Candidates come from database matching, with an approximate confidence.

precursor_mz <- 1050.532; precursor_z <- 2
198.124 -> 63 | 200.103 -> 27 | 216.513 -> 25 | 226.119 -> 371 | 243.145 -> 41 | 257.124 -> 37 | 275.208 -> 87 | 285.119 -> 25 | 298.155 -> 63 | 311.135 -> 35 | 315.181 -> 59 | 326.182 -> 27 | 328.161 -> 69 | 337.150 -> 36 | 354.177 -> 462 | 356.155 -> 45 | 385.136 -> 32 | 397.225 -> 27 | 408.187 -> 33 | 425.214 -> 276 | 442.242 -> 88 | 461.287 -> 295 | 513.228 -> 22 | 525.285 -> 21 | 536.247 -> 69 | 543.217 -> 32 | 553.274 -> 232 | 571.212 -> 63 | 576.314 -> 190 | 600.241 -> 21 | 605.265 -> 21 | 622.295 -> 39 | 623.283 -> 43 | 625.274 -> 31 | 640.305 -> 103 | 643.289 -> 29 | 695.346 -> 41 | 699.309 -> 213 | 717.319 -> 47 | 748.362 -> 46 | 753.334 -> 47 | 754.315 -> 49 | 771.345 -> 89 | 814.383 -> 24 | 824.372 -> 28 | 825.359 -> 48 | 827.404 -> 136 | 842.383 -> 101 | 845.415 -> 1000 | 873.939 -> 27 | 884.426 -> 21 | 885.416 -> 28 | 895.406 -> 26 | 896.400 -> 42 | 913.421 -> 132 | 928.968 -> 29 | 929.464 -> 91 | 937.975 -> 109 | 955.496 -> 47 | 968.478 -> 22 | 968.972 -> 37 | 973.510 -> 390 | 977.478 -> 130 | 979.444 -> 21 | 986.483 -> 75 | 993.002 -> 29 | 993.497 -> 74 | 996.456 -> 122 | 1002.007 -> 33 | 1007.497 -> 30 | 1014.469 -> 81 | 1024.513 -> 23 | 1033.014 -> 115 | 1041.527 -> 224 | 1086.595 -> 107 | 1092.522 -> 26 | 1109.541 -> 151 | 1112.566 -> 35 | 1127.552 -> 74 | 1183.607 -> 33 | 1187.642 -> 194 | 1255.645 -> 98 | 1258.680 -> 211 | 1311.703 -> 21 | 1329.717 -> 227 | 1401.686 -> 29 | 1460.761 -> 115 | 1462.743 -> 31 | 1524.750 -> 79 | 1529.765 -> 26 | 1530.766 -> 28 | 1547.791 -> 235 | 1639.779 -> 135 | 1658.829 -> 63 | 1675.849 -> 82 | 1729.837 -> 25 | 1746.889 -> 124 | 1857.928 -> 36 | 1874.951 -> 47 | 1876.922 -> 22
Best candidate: PQQAQSMAATIKPGDDWKK
Confidence in the match: confident, 99%
Mods: none; Formula: C91H146N26O29S; Theoretical neutral mass: 2099.0470 Da; Precursor neutral mass: 2099.049 Da; Peptide ends: one end was not made by the enzyme
Fragment ions:
198.124: a2
200.103: internal-QA
226.119: b2
257.124: internal-QQ
275.208: y2
315.181: internal-WK
326.182: a3
328.161: internal-QQA
337.150: b3-17
354.177: b3
385.136: internal-PGDD
408.187: b4-17
425.214: b4
461.287: y3
536.247: b5-17
553.274: b5
571.212: internal-PGDDW
576.314: y4
622.295: b6-18
623.283: b6-17
640.305: b6
699.309: internal-PGDDWK
748.362: y6
753.334: b7-18
754.315: b7-17
771.345: b7
814.383: a8
824.372: b8-18
825.359: b8-17
827.404: y7-18
842.383: b8
845.415: y7
873.939: y16^2
895.406: b9-18
896.400: b9-17
913.421: b9
928.968: y17-18^2
929.464: y17-17^2
937.975: y17^2
955.496: y8-18
968.478: b18-18^2
968.972: b18-17^2
973.510: y8
977.478: b18^2
993.002: y18-18^2
993.497: y18-17^2
996.456: b10-18
1002.007: y18^2
1014.469: b10
1041.527: prec-18^2
1086.595: y9
1109.541: b11-18
1127.552: b11
1187.642: y10
1255.645: b12
1258.680: y11
1311.703: y12-18
1329.717: y12
1460.761: y13
1524.750: b15
1529.765: y14-18
1530.766: y14-17
1547.791: y14
1639.779: b16
1658.829: y15-17
1675.849: y15
1746.889: y16
1857.928: y17-17
1874.951: y17

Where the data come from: Sample organism: Mus musculus. The sample: strain: NRAS-mutated mouse melanoma cells; material: cultured melanoma cells; medium: HAM F-12 with 10% fetal bovine serum; extract: anti-ARAF immunoprecipitation, on-bead tryptic digest. The peptides result from digestion with trypsin. Peptides were fragmented with HCD and the spectra were recorded on Q Exactive HF-X.